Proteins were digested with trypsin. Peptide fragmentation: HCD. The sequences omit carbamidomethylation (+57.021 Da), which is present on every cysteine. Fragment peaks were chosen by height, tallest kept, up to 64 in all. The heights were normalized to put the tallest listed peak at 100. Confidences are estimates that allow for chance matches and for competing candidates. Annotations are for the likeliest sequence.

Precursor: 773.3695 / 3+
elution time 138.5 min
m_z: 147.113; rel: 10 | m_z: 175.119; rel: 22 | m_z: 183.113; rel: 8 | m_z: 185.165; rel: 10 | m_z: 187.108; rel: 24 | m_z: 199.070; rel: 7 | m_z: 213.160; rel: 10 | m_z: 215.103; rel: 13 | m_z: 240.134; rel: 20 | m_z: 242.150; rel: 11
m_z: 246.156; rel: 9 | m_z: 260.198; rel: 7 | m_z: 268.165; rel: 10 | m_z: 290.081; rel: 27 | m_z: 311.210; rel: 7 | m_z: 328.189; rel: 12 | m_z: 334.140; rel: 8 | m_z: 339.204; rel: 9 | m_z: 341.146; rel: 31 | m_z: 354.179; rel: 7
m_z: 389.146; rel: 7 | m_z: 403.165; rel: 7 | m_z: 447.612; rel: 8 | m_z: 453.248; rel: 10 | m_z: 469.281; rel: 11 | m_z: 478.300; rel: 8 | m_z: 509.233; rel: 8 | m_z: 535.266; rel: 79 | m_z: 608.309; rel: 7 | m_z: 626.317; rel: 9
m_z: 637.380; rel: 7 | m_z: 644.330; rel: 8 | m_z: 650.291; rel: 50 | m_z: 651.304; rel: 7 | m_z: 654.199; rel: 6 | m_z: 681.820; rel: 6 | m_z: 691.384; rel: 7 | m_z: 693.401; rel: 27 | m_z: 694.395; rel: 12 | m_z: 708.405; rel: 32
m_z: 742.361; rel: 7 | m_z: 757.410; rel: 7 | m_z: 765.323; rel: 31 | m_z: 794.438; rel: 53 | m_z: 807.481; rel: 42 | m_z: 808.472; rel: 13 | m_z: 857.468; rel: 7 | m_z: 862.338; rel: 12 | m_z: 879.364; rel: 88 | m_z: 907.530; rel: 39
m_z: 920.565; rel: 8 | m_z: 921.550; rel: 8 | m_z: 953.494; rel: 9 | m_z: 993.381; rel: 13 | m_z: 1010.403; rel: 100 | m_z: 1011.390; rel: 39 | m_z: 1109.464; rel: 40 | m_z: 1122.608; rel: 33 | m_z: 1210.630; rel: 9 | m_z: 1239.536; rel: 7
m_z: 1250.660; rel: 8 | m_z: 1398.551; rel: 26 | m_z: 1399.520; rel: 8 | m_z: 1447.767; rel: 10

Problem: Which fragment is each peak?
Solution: y1+ +R = 175.119, y2+ +A = 246.156, y5+ +GTM = 535.266, y6+ +D = 650.291, y7+ +D = 765.323, y8+ +N = 879.364, y9+ +M = 1010.403, y10+ +V = 1109.464, y12+ +CE = 1398.551, b3+ +LAG = 242.150, b5+ +LN = 469.281, b8+ +PAA = 708.405, b9+ +V = 807.481, b10+ +I = 920.565, y8-NH3+ = 862.338, y9-NH3+ = 993.381, b8-NH3+ = 691.384, internal-VI-CO = 185.165, internal-VI = 213.160, internal-PAA = 240.134, internal-CE = 290.081, internal-PAAV = 339.204, internal-NPAA = 354.179, internal-ICE = 403.165

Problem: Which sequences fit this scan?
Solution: {"LAGLNPAAVICEVMNDDGTMAR": 0.99}

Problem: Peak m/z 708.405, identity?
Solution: The peak at m/z 708.405 belongs to b8+, i.e. the first 8 residues (LAGLNPAA), charge 1+.

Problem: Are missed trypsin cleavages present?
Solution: There are none.

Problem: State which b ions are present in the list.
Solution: b3, b5, b8, b9 and b10.

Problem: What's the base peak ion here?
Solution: The ion y9+ gives the peak at m/z 1010.403; it corresponds to the last 9 residues (MNDDGTMAR), charge 1+.